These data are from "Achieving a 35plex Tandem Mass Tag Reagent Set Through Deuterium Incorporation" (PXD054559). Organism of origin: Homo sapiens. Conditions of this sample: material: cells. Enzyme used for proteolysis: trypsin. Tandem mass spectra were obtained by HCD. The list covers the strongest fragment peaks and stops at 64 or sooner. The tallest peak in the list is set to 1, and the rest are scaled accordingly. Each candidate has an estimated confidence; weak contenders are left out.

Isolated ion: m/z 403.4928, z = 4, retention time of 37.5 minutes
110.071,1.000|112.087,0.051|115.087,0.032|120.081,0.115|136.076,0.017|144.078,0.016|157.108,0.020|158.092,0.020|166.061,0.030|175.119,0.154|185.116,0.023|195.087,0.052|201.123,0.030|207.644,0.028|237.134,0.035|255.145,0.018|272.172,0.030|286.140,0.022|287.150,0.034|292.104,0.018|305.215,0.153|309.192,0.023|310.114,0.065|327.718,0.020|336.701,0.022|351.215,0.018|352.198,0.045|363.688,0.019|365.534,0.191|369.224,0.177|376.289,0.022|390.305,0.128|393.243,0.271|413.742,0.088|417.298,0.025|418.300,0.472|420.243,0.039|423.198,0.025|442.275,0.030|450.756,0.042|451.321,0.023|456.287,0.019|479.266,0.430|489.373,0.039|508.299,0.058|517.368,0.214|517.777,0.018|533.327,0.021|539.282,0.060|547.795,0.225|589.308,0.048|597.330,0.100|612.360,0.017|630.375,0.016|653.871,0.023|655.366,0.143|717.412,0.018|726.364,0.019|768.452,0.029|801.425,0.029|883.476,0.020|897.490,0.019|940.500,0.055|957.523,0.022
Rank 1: [TMTpro]-LVHGDIFRPPR [near certain, 99%]
Modifications: a TMTpro tag on the N-terminus
Formula: C68[13C]7H120N20[15N]2O17
Calculated mass: 1609.9377 Da
Intensity explained: 88%
Bond coverage: 9 of 10
Source protein: Transmembrane 9 superfamily member 2 (TM9SF2, Q99805)
Species: Homo sapiens
Neutral mass: 1609.942 Da
Stretches of unproven order: F7-R8
Fragment annotation: 110.071 is imm(H) | 112.087 is imm(R-NH3) | 120.081 is imm(F) | 157.108 is y1-H2O | 158.092 is y1-NH3 | 175.119 is y1 | 185.116 is y3++ | 195.087 is int(HG) | 237.134 is int(VH) | 255.145 is y2-NH3 | 272.172 is y2 | 286.140 is int(GDI) | 305.215 is whole tag | 310.114 is int(HGD) | 327.718 is b3++ | 336.701 is y5++ | 351.215 is y3-H2O | 352.198 is y3-NH3 | 365.534 is y9+++ | 369.224 is y3 | 390.305 is a1 | 393.243 is y6++ | 413.742 is b5++ | 418.300 is b1 | 423.198 is int(HGDI) | 450.756 is y7++ | 479.266 is y8++ | 489.373 is a2 | 508.299 is y4-NH3 | 517.368 is b2 | 539.282 is y9-NH3++ | 547.795 is y9++ | 597.330 is y10++ | 655.366 is y5-NH3 | 768.452 is y6-NH3 | 883.476 is y7-NH3 | 940.500 is y8-NH3 | 957.523 is y8